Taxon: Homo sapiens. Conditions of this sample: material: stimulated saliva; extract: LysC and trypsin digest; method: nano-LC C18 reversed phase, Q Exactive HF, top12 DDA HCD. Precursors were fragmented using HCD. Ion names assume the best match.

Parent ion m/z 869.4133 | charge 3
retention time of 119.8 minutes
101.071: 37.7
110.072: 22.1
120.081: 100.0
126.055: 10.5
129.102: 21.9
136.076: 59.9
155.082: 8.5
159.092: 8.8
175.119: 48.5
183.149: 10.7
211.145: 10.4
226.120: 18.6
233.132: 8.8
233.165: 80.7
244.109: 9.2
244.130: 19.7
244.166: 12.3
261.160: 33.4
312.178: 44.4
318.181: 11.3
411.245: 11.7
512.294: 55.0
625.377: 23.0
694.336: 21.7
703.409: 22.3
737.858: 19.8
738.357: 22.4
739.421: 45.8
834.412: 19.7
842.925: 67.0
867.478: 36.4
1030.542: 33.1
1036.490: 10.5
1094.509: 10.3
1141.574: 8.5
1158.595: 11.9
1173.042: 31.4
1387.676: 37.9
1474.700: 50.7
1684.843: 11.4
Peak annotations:
imm F: 120.08
a2: 233.17
y15 2+: 842.93
imm Y: 136.08
y4: 512.29
y13: 1474.70
y1: 175.12
y6: 739.42
y2: 312.18
y12: 1387.68
imm Q: 101.07
y7: 867.48
b2: 261.16
y8: 1030.54
y22 2+: 1173.04
y5: 625.38
y13 2+ 13C: 738.36
imm H: 110.07
y12 2+: 694.34
y13 2+: 737.86
y15-NH3 2+: 834.41
y9: 1158.60
y3: 411.25
y15: 1684.84
b3: 318.18
internal PL-CO: 183.15
y19 2+: 1036.49
internal PL: 211.15
y9-NH3: 1141.57
Candidate peptides:
- LFGTDGTDNPLSGGDQYQNITVHR via the M+1 peak | 0.85
- LFGTDGTDN(deam)PLSGGDQYQNITVHR | 0.05
Calculated monoisotopic mass: 2604.2205 Da
From protein: X-ray repair cross-complementing protein 5 (XRCC5, P13010)
Precursor neutral mass: 2605.218 Da (M+1 peak)